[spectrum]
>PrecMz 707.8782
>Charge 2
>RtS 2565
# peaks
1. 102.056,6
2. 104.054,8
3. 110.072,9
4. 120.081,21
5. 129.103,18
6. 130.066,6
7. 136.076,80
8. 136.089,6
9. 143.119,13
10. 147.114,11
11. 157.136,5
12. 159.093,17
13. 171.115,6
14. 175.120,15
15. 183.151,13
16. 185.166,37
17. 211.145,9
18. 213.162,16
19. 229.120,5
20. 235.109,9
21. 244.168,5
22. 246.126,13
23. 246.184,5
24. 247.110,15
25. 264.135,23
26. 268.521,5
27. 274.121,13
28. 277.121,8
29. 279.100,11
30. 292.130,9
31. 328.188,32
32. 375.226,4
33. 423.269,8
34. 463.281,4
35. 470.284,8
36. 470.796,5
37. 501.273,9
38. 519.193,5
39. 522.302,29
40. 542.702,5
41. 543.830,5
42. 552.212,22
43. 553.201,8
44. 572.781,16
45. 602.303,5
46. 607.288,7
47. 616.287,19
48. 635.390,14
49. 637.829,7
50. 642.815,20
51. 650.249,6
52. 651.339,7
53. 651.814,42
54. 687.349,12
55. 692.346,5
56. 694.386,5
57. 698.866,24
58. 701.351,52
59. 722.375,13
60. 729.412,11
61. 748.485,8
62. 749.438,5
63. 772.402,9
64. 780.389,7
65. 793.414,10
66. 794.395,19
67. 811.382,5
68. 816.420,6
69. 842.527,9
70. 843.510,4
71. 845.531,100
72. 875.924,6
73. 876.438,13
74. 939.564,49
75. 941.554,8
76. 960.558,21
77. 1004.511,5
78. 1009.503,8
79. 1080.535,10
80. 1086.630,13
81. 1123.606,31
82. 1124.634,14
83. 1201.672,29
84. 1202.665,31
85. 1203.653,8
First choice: QYYDPLISFLR
Probability: 99%
Could also be: nothing close
PTMs: none
Calculated mass: 1413.7293 Da
Precursor error: +8.9 ppm
Bonds covered: 7 of 10
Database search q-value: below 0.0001
Taxon: Acididesulfobacillus acetoxydans
Measured neutral mass: 1413.742 Da
Residues the ladder does not order: Q1-Y2, S8-L10
Assignments:
120.08: immonium F
136.08: immonium Y
175.12: y1
264.14: a2
274.12: b2-H2O
292.13: b2
423.27: y7^2
522.30: y4
552.21: b4-H2O
553.20: b4-NH3
635.39: y5
650.25: b5-NH3
698.87: prec-H2O^2
748.49: y6
845.53: y7
960.56: y8
1123.61: y9
Another precursor seems to contribute: AGGRIPENPHDSAVWYADTAAEFEVK, charge 4, m/z 708.35; its peaks: y1 147.11, y2 246.18, y3 375.23, y5 651.34, y6 722.38, y7 793.41, y10 1080.54

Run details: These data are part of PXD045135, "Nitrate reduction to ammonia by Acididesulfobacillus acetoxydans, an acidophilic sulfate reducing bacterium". Origin (species): Acididesulfobacillus acetoxydans. Digestion of the proteins employed trypsin. Instrument: Orbitrap Exploris 480 (fragmentation by HCD).